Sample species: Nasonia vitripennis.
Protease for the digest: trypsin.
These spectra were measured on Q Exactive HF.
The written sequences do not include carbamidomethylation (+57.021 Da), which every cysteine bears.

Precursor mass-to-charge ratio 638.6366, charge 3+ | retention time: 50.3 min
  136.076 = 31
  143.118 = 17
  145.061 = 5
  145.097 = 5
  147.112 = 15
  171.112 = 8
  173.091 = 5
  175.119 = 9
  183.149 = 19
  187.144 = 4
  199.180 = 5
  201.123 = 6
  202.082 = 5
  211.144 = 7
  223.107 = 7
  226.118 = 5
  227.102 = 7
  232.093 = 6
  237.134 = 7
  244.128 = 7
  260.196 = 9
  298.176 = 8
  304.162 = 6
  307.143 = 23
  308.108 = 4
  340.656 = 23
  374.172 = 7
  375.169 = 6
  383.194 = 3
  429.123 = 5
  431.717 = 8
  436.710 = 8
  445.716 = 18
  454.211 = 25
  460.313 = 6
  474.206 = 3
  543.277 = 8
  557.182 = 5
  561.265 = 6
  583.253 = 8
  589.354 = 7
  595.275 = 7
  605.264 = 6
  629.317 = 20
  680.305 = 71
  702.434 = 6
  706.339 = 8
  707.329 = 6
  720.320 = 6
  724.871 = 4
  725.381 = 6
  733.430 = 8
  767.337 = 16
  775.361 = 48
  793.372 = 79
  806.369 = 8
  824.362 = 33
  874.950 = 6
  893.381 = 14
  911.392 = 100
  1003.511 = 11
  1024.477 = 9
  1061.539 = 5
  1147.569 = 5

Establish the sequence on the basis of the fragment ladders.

The precursor appears at m/z 638.6366 with charge 3+; its neutral mass is 1912.888 Da.

y series, C-terminal residue first, counted from water plus a proton (19.018):
y1 147.112: +128.094 = K
y2 307.143: +160.031 = C(+57.02)
y3 454.211: +147.068 = F
y4 583.253: +129.042 = E
y5 680.305: +97.052 = P
y6 767.337: +87.032 = S
y7 824.362: +57.025 = G
y8 911.392: +87.030 = S
y9 1024.477: +113.085 = L/I
What is left from the last y ion to MH+: 889.42 = a gap, not read here

The b-ion series, read from the N-terminus, with a start of 1.007 (one proton):
b2 171.112: +170.105 = perhaps A + V, or G + L/I (order unknown)
b 543.277: +372.165 = a mass that would fit W + W
b 706.339: +163.062 = Y
b 793.372: +87.033 = S
b 1003.511: +210.139 = perhaps L/I + P (order unknown)
b 1147.569: +144.058 = perhaps G + S (order unknown)

Given the precursor mass, the b ion at 793.372 and the y ion at 1024.477 break bonds that are 97.05 apart: P

Result: [gap 170.105][gap 372.165]YSPLSGSPEFCK, incomplete where a mass is shown. I and L are not distinguished.

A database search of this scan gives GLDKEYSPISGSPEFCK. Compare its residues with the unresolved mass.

170.105 = GL (calculated 170.106)
372.165 = DKE (calculated 372.164)
Whole peptide: calculated 1912.888 Da, measured 1912.888.

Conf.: 0.99
Marked peaks: [(136.076, "imm(Y)"), (143.118, "a(2)"), (145.061, "internal SG"), (147.112, "y(1)"), (171.112, "b(2)"), (183.149, "internal PI-CO"), (201.123, "internal IS"), (211.144, "internal PI"), (227.102, "internal PE"), (232.093, "internal SGS"), (244.128, "internal DK"), (298.176, "internal SPI"), (307.143, "y(2)"), (308.108, "internal FC"), (340.656, "y(5)++"), (374.172, "internal PEF"), (375.169, "y(6)-H2O++"), (436.710, "b(8)-H2O++"), (445.716, "b(8)++"), (454.211, "y(3)"), (543.277, "b(5)"), (561.265, "y(10)++"), (583.253, "y(4)"), (680.305, "y(5)"), (706.339, "b(6)"), (767.337, "y(6)"), (775.361, "b(7)-H2O"), (793.372, "b(7)"), (806.369, "y(14)-NH3++"), (824.362, "y(7)"), (893.381, "y(8)-H2O"), (911.392, "y(8)"), (1003.511, "b(9)"), (1024.477, "y(9)"), (1147.569, "b(11)")]